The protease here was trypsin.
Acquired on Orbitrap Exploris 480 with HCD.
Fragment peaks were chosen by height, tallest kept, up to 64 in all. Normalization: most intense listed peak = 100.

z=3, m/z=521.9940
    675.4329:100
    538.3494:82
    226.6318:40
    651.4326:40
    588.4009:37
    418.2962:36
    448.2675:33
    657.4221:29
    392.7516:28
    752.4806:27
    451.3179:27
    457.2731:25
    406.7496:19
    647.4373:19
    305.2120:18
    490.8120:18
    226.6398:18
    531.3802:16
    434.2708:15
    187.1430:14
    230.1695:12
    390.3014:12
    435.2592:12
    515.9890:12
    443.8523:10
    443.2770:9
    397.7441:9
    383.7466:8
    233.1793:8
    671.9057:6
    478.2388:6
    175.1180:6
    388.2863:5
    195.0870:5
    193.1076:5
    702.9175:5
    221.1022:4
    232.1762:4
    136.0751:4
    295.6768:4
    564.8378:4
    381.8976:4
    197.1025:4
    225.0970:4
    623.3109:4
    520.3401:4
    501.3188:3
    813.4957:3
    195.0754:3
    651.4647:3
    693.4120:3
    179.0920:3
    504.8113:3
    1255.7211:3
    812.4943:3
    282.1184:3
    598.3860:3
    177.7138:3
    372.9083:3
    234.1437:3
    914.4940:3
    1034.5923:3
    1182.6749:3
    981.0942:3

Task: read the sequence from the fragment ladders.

From precursor m/z 521.9940 and charge 3+, the neutral mass comes to 1562.960 Da.

y ladder, starting at 19.018 for water plus a proton, read from the C-terminus:
y1 451.3179: +432.3001 = K(+304.21)
y2 538.3494: +87.0315 = S
y3 651.4326: +113.0832 = L/I
y4 752.4806: +101.0480 = T
What remains between the final y ion and the whole peptide (MH+)? 811.49 = a gap (residues unknown)

The b series is read from the N-terminus and starts from a proton (1.007):
b1 418.2962: +417.2889 = L/I with the terminal +304.21
b2 531.3802: +113.0840 = L/I
b3 588.4009: +57.0207 = G
b4 675.4329: +87.0320 = S
b5 812.4943: +137.0614 = H

The peptide matched here is (tmtpro)-LIGSHTISK(tmtpro); its mass is calculated as 1562.964 Da. Note that the steps do not separate L from I.

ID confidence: confident
Assignments:
  675.43 b4
  538.35 y2
  651.43 y3
  588.40 b3
  418.30 b1
  448.27 b6-H2O^2+
  657.42 b4-H2O
  752.48 y4
  451.32 y1
  457.27 b6^2+
  406.75 b5^2+
  647.44 a4
  305.21 intact tag
  531.38 b2
  390.30 a1
  515.99 parent-H2O^3+
  397.74 b5-H2O^2+
  564.84 y8-H2O^2+
  197.10 internal SH-CO
  225.10 internal SH
  520.34 y2-H2O
  504.81 b7-H2O^2+
  812.49 b5
  282.12 internal GSH